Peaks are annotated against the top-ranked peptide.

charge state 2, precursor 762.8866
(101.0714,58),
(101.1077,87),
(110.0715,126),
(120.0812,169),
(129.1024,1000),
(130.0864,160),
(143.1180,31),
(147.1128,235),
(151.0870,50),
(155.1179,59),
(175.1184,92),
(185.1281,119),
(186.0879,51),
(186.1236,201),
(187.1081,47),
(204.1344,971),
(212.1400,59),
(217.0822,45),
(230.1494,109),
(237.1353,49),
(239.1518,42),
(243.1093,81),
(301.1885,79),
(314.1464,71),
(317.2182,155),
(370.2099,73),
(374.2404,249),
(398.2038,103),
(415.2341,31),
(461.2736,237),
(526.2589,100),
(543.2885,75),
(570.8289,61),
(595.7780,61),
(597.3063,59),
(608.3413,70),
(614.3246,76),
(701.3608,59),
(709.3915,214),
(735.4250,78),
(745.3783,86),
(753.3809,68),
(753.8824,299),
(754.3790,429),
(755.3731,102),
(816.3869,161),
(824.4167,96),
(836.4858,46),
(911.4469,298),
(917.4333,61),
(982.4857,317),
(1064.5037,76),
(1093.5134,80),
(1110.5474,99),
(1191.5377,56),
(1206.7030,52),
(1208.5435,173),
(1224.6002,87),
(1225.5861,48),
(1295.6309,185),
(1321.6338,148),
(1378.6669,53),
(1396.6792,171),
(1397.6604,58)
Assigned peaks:
147.1128	y1
204.1344	y2
317.2182	y3
374.2404	y4
461.2736	y5
608.3413	y6
709.3915	y7
824.4167	y8
911.4469	y9
982.4857	y10
1110.5474	y11
1224.6002	y12
1295.6309	y13
1396.6792	y14
230.1494	b2
301.1885	b3
415.2341	b4
543.2885	b5
614.3246	b6
701.3608	b7
816.3869	b8
917.4333	b9
1064.5037	b10
1208.5435	b12
1321.6338	b13
1378.6669	b14
129.1024	y1-18
130.0864	y1-17
186.1236	y2-18
187.1081	y2-17
1093.5134	y11-17
212.1400	b2-18
398.2038	b4-17
526.2589	b5-17
597.3063	b6-17
1191.5377	b12-17
595.7780	b12-18^2
101.1077	a1
753.8824	prec-18^2
754.3790	prec-17^2
186.0879	internal-AN
217.0822	internal-DT
243.1093	internal-NQ
314.1464	internal-ANQ
101.0714	Q immonium
120.0812	F immonium
Proposed peptides:
#1 KTANQASDTFSGIGK (prob. 0.99)
Chemical formula: C64H105N19O24
Calculated monoisotopic mass: 1523.7580 Da
Intensity explained: 86%
Observed mass: 1523.759 Da
Stretches of unproven order: none

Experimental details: In terms of species, the sample is from Homo sapiens. Recorded for this sample: material: prostate tissue, FFPE radical prostatectomy; method: Super-SILAC spike-in standard, Q Exactive; extract: whole cell protein extract, FASP digest, SAX fractionation. How were the ions fragmented? By HCD.